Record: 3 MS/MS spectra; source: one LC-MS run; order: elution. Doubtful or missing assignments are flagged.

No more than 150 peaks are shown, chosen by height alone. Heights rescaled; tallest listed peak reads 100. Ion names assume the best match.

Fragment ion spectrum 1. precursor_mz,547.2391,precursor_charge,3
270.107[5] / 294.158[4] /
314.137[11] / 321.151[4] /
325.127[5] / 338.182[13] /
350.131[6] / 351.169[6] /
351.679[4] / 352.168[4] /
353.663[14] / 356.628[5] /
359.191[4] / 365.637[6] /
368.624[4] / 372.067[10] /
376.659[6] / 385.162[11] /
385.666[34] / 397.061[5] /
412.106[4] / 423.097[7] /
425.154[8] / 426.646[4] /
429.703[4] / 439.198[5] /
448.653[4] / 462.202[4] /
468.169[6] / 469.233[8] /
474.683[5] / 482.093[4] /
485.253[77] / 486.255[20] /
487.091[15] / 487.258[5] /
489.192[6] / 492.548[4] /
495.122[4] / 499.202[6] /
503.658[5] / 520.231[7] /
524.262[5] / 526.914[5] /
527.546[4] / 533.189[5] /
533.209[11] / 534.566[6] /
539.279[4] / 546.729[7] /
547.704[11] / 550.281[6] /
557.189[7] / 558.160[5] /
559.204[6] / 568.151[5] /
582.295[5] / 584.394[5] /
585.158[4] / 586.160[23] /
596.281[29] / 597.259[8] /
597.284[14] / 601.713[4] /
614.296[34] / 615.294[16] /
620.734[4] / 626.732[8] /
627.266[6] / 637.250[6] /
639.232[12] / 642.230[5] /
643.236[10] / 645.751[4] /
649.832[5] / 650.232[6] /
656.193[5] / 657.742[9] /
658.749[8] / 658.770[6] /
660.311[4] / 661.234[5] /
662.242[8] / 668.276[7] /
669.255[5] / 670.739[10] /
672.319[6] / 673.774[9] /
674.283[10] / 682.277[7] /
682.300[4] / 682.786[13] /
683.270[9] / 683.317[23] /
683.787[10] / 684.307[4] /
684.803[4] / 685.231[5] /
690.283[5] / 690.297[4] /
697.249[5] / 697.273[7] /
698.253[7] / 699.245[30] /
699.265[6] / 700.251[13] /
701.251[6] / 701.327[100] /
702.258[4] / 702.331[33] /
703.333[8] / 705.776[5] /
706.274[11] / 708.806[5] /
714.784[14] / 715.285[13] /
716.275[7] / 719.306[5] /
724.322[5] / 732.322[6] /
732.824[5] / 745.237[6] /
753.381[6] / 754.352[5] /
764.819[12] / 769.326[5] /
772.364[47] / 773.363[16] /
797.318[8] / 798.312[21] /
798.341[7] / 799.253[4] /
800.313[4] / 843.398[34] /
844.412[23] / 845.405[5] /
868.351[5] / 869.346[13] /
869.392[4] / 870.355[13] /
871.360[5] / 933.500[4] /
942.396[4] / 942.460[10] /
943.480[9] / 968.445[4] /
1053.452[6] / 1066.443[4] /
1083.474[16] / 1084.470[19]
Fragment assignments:
321.151	y2-NH3
338.182	y2
351.169	y5^2
485.253	y3
486.255	y3 M+1
487.258	y3 M+2
596.281	y4-H2O
597.259	y4-NH3
597.284	y4-H2O M+1
614.296	y4
615.294	y4 M+1
657.742	y11^2
683.317	y5-H2O
684.307	y5-NH3
698.253	b6
701.327	y5
702.331	y5 M+1
703.333	y5 M+2
705.776	y12-NH3^2
754.352	y6-H2O
772.364	y6
773.363	y6 M+1
797.318	b7
843.398	y7
868.351	b8
942.460	y8
Leading candidate: IVIGM(+15.99)DVAASEFYR with an iron(III) ion in place of three protons (+52.911 Da); the site is not settled
Posterior probability: 90%
Alternatives: nothing close

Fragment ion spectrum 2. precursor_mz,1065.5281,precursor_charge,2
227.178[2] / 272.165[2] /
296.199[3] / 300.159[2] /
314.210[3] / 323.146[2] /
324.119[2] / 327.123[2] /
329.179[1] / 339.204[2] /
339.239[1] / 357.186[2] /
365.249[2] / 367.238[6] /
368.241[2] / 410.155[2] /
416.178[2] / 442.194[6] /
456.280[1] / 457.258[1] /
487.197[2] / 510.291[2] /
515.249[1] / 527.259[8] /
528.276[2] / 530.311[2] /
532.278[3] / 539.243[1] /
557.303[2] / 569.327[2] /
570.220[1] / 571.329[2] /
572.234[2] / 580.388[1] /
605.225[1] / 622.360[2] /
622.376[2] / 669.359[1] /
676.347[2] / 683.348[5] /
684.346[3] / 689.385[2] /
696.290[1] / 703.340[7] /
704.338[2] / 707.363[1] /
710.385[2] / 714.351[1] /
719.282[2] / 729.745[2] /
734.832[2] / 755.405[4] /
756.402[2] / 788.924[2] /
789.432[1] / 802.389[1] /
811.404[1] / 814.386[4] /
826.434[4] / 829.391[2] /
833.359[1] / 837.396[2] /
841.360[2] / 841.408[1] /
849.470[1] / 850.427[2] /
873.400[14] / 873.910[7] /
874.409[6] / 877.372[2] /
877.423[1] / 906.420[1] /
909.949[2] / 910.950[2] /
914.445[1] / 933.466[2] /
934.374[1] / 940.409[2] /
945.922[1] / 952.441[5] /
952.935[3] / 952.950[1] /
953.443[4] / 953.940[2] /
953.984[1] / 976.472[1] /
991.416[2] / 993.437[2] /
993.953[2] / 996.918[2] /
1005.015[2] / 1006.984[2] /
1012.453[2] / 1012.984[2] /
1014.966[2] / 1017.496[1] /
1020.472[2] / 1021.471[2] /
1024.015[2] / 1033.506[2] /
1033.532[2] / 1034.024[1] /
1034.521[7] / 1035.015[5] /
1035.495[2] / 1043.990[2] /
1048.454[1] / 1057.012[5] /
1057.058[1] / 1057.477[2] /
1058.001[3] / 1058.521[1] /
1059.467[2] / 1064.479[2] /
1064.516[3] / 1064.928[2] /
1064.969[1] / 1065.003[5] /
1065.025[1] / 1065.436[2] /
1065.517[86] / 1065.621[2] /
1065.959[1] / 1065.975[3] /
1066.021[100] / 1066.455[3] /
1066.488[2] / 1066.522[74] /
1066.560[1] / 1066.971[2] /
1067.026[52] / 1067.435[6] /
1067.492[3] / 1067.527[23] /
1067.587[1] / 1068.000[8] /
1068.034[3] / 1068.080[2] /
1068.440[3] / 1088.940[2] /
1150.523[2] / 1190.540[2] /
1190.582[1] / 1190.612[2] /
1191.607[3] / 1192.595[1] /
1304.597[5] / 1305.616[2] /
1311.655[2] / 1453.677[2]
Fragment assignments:
227.178	b2
296.199	b3-H2O
314.210	b3
367.238	b4-H2O
368.241	b4-H2O M+1
442.194	internal PSADA
527.259	y4
569.327	b6
622.360	b7-H2O
683.348	y6
684.346	y6 M+1
755.405	b8
814.386	y7
826.434	b9
841.408	y16-CH4SO^2
873.400	y16^2
952.441	y18^2
952.935	y18^2 M+1
952.950	y18^2 M+1
953.443	y18^2 M+2
953.940	y18^2 M+3
1033.532	prec-CH4SO^2
1057.012	prec-NH3^2
1190.540	y10-NH3
1304.597	y11
1311.655	y12-CH4SO
Leading candidate: IISAPSADAPM(+15.99)FVMGVNHEK
Posterior probability: 80%
Alternatives: nothing close

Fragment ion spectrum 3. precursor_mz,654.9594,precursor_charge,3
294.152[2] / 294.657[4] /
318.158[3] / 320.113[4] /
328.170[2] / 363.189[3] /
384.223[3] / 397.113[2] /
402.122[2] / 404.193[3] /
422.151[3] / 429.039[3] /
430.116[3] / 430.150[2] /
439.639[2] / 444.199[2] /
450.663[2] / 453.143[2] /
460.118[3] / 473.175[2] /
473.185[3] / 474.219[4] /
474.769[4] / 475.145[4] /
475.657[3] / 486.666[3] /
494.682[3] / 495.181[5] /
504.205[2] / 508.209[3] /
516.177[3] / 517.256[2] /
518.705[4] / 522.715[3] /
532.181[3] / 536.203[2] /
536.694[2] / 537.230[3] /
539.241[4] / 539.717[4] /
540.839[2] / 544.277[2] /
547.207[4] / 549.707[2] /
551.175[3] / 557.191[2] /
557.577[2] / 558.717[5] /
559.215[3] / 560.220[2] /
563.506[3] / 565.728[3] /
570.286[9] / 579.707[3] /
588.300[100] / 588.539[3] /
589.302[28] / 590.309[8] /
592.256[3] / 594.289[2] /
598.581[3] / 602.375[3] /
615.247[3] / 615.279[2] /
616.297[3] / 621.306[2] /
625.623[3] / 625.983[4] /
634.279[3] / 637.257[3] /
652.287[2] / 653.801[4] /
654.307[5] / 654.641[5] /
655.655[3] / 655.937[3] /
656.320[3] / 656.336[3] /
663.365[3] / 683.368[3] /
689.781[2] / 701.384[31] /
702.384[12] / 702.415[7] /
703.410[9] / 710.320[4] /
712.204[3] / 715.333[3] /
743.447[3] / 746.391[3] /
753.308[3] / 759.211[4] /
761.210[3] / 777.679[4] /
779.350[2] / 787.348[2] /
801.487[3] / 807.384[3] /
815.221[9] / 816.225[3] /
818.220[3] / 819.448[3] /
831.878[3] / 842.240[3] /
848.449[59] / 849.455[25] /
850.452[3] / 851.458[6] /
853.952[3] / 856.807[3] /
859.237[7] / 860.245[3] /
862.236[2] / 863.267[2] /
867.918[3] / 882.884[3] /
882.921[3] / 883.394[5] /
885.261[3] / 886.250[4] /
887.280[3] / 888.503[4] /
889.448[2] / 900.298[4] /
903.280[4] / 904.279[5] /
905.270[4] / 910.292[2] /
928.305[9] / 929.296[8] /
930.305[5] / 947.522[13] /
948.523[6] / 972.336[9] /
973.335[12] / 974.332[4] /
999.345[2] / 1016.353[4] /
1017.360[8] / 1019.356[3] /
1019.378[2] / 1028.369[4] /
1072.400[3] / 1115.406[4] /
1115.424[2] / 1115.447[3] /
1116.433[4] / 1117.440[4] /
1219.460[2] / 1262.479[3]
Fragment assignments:
294.657	y5^2
363.189	y3
404.193	b4
474.219	y4-NH3
570.286	y5-H2O
588.300	y5
589.302	y5 M+1
590.309	y5 M+2
634.279	b6
683.368	y6-H2O
701.384	y6
702.384	y6 M+1
848.449	y7
849.455	y7 M+1
850.452	y7 M+2
885.261	b8-H2O
886.250	b8-NH3
903.280	b8
947.522	y8
948.523	y8 M+1
999.345	b9-NH3
1016.353	b9
1115.406	b10
1262.479	b11
Leading candidate: AQGFTEDTIVFLPQTDK and an iron(III) ion in place of three protons (+52.911 Da), position not fixed by the fragments
Posterior probability: 90%
Alternatives: nothing close

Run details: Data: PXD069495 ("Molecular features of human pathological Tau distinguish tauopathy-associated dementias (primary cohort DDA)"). The sample originates from Homo sapiens. The sample: material: cerebral cortex; clinical group: chronic traumatic encephalopathy; extract: sarkosyl-insoluble fraction. Digestion of the proteins employed trypsin. Instrument of acquisition: timsTOF Pro.